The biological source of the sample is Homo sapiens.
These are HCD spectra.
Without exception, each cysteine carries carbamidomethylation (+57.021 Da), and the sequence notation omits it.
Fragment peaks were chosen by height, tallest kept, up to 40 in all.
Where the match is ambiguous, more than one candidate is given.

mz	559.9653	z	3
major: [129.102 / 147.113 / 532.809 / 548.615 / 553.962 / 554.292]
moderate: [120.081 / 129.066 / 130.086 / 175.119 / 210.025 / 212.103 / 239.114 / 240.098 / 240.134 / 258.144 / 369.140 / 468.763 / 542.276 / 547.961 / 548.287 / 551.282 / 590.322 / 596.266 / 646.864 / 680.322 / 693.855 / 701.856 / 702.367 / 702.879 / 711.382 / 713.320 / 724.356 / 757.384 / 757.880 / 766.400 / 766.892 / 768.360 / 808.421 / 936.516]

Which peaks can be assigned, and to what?
147.113 y1 +K; 551.282 y4 +EFQ; 680.322 y5 +E; 808.421 y6 +K; 936.516 y7 +K; 468.763 y7++; 532.809 y8++ +K; 590.322 y9++ +D; 646.864 y10++ +L; 711.382 y11++ +E; 702.367 b11++; 129.102 y1-H2O; 130.086 y1-NH3; 258.144 y2-NH3; 702.879 y11-NH3++; 239.114 b2-H2O; 240.098 b2-NH3; 369.140 b3-NH3; 596.266 b5-H2O; 724.356 b6-H2O; 693.855 b11-NH3++; 757.384 b12-H2O++; 757.880 b12-NH3++; 553.962 precursor-H2O+++; 554.292 precursor-NH3+++; 120.081 immonium F

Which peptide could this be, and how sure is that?
QQELDKKKEEFQK 0.99

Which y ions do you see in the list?
y1, y4, y5, y6, y7, y8, y9, y10 and y11.